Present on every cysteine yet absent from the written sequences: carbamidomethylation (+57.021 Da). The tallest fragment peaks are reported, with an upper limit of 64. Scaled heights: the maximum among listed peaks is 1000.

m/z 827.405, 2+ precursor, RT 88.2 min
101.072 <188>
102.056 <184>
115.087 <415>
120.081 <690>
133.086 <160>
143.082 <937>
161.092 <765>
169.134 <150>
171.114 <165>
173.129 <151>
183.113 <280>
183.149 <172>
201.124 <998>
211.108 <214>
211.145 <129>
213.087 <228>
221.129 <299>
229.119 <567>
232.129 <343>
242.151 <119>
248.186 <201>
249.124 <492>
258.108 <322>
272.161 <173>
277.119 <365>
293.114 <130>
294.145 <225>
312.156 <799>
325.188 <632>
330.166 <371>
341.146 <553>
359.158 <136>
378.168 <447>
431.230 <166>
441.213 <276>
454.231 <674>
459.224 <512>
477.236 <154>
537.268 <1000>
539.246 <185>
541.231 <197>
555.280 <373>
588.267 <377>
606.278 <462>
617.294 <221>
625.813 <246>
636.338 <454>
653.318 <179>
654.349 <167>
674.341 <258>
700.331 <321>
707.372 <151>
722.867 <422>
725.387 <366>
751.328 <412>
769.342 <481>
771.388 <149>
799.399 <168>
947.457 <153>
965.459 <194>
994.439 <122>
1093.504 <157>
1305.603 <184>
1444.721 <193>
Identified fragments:
101.07	imm(Q)
102.06	a1
120.08	imm(F)
143.08	y2-H2O
161.09	y2
201.12	a2
211.11	b2-H2O
229.12	b2
232.13	y3
242.15	internal-VAA
272.16	internal-TVA
312.16	b3-H2O
325.19	internal-PVQ
330.17	b3
341.15	internal-QET-H2O
359.16	internal-QET
378.17	internal-TFE
454.23	internal-PVQE
459.22	b4-H2O
477.24	b4
541.23	internal-TFEY
555.28	internal-PVQET
588.27	b5-H2O
606.28	b5
654.35	internal-PVQETV
751.33	b6-H2O
769.34	b6
771.39	y8-NH3
947.46	b8-H2O
965.46	b8
1305.60	b11-H2O
Best candidate: EVTFEYPVQETVAAA
ID confidence: very high
Elemental formula: C75H112N16O26; Theoretical neutral mass: 1652.7934 Da; Intensity explained: 59%; Observed mass: 1652.795 Da

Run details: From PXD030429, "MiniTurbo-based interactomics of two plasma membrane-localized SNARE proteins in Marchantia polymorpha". The biological material was derived from Marchantia polymorpha. The proteins had been digested by trypsin. Fragmentation was carried out by HCD, with Q Exactive as the instrument.